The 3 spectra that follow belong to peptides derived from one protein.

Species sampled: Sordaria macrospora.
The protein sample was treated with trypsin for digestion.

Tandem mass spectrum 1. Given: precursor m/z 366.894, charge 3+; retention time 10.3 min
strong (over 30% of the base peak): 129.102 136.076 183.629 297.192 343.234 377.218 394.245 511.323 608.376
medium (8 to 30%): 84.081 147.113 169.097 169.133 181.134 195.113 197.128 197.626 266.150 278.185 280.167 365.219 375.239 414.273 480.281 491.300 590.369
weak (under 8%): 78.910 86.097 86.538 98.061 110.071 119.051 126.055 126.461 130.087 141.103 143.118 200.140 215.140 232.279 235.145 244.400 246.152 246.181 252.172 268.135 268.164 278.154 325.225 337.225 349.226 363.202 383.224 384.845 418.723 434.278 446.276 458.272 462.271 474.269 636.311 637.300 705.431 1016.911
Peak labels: y1 +K 147.113; y2 +V 246.181; y3 +P 343.234; y4 +A 414.273; y5 +P 511.323; y6 +P 608.376; y7 +P 705.431; y8^3 +P 268.164; b2 +KA 200.140; b3 +P 297.192; b4 +P 394.245; b4^2 197.626; b5 +P 491.300; b5^2 246.152; y1-H2O 129.102; y1-NH3 130.087; y3-H2O 325.225; b3-NH3 280.167; b4-NH3 377.218; b5-NH3 474.269; int. AP-CO 141.103; int. AP 169.097; int. PV-CO 169.133; int. PP 195.113; int. PV 197.128; int. APP 266.150; int. APPP 363.202; int. PAPV 365.219; int. PPAPV 462.271; imm(K-NH3) 84.081
Leading candidate: KAPPPPPAPVK
Confidence in the match: 99%

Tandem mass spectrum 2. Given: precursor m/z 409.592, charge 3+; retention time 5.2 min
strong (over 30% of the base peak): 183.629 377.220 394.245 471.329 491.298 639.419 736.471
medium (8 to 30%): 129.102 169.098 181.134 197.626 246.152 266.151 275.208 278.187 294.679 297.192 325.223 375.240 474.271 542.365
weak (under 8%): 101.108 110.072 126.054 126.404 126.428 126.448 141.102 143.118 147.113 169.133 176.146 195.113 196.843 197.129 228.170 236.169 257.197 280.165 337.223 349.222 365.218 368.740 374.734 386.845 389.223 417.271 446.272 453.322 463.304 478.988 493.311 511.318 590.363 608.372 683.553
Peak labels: y1 +K 147.113; y2 +K 275.208; y4 +PV 471.329; y4^2 236.169; y5 +A 542.365; y6 +P 639.419; y7 +P 736.471; y7^2 368.740; b3 +KAP 297.192; b4 +P 394.245; b4^2 197.626; b5 +P 491.298; b5^2 246.152; b6^2 +P 294.679; y1-H2O 129.102; y2-H2O 257.197; y4-H2O 453.322; b3-NH3 280.165; b4-NH3 377.220; b5-NH3 474.271; a1 101.108; a5 463.304; int. AP-CO 141.102; int. AP 169.098; int. PV-CO 169.133; int. PP 195.113; int. PV 197.129; int. VK 228.170; int. APP 266.151; int. PVK 325.223; int. PAPV 365.218; int. PAPVK 493.311; int. PPAPVK 590.363
Leading candidate: KAPPPPPAPVKK
Confidence in the match: 99%

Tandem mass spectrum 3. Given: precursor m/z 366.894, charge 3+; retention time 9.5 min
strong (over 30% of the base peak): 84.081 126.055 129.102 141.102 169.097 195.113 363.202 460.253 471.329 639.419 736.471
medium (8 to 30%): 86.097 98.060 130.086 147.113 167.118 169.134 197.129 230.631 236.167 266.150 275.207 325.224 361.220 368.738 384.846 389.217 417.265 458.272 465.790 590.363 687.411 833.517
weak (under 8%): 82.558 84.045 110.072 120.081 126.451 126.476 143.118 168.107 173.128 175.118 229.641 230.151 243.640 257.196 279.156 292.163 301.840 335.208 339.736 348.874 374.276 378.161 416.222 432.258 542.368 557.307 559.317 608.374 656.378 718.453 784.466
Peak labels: y1 +K 147.113; y2 +K 275.207; y3 +V 374.276; y4 +P 471.329; y4^2 236.167; y5 +A 542.368; y6 +P 639.419; y7 +P 736.471; y7^2 368.738; y8 +P 833.517; y8^2 417.265; y9^2 +P 465.790; b2 +AP 169.097; b3 +P 266.150; b4 +P 363.202; b5 +P 460.253; b6 +P 557.307; y1-H2O 129.102; y1-NH3 130.086; y2-H2O 257.196; a2 141.102; a4 335.208; a5 432.258; precursor-NH3^3 361.220; int. PP-CO 167.118; int. PV-CO 169.134; int. PP 195.113; int. PV 197.129; int. PPP 292.163; int. PVK 325.224; int. PPPP 389.217; int. PPAPVK 590.363; imm(K-NH3) 84.081
Leading candidate: APPPPPAPVKK
Confidence in the match: 98%

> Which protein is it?
thioredoxin-dependent peroxiredoxin (SMACR_05546, A0A8S8ZXN1).

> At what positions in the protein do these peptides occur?
KAPPPPPAPVK (9-19), KAPPPPPAPVKK (9-20), APPPPPAPVKK (10-20).

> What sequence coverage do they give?
Sequence coverage: 12/416 residues, 3%.